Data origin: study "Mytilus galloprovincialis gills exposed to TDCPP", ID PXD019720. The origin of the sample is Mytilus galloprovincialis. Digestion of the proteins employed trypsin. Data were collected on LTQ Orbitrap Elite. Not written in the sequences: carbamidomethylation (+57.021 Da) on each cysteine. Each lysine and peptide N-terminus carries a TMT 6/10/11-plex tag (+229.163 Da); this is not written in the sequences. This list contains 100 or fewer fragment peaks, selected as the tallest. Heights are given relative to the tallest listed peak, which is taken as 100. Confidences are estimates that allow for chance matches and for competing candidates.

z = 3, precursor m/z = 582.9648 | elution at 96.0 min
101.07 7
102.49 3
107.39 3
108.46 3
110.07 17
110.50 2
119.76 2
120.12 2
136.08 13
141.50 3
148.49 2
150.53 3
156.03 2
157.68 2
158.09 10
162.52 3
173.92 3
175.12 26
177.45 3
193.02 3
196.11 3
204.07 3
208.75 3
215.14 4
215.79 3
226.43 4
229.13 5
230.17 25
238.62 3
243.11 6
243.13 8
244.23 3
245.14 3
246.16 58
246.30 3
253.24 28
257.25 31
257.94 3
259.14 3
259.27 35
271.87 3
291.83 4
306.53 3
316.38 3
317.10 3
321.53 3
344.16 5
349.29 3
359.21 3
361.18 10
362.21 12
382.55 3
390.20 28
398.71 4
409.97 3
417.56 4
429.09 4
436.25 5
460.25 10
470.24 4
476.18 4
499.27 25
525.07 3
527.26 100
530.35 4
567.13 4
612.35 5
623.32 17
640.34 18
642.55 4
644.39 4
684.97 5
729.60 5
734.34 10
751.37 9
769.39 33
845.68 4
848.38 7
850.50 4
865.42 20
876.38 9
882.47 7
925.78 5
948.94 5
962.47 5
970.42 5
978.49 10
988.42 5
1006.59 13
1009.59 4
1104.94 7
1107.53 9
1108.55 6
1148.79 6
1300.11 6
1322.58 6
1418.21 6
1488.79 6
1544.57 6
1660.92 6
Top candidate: CHLELNQYVDAR (prob. 99%)
Molecular formula: C72[13C]4H120N21[15N]O23S | Calculated mass: 1745.8722 Da | Mass error: +0.2 ppm | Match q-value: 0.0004 | Taxon: Mytilus galloprovincialis
Identified fragments:
175.12	y_1
246.16	y_2
361.18	y_3
460.25	y_4
623.32	y_5
751.37	y_6
865.42	y_7
978.49	y_8
390.20	b_1
527.26	b_2
640.34	b_3
769.39	b_4
882.47	b_5
158.09	y_1-NH3
229.13	y_2-NH3
344.16	y_3-NH3
734.34	y_6-NH3
848.38	y_7-NH3
362.21	a_1
499.27	a_2
612.35	a_3
215.14	internal LE-CO
243.11	internal NQ
243.13	internal LE
101.07	immonium Q
110.07	immonium H
136.08	immonium Y
230.17	whole tag